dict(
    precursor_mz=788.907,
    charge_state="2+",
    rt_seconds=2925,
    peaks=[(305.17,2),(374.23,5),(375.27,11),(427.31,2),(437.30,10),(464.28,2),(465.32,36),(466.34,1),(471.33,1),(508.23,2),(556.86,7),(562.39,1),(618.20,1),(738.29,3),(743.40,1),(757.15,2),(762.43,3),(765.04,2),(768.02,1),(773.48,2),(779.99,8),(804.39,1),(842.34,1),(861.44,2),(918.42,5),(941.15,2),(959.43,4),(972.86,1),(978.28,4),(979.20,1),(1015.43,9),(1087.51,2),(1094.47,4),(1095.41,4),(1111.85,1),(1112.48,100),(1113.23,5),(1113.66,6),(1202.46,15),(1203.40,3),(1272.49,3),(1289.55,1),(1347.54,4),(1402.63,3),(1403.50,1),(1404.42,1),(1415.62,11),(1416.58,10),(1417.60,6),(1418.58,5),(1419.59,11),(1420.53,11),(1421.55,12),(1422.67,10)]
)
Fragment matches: y11 = 1112.48, b1 = 465.32, b9 = 1202.46, y3 = 375.27, a1 = 437.30, y10 = 1015.43, prec-18^2 = 779.99, y11^2 = 556.86, y9 = 918.42, y11-18 = 1094.47, b7 = 959.43, b10-17 = 1272.49, b9 isotope = 1203.40, b11 = 1402.63, b5 = 773.48, b8 = 1087.51, b11 isotope = 1403.50, b6-18 = 842.34, b1 isotope = 466.34, b10 = 1289.55
Peptide call: (tmtpro)-C(cam)PPGGSVQDSLR
Certainty: 0.99
Other possibilities: none
Formula: C59[13C]7H110N18[15N]2O22S | Calculated monoisotopic mass: 1575.8000 Da | Matched intensity: 63% | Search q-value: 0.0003 | Source protein: Retinal guanylyl cyclase 1 (Gucy2e, P52785) | Observed mass: 1575.799 Da | Residues whose order the peaks leave open: S6-V7

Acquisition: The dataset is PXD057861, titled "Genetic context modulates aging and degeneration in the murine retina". Species: Mus musculus. Conditions of this sample: material: retina; mixed conditions: nine mouse strains at 4, 12 and 18 months, both sexes, plus pooled carrier channel. The proteins had been digested by trypsin. The spectra come from Orbitrap Eclipse, and fragmentation was by CID. Fragment masses are of low resolution, good to about 0.5 m/z.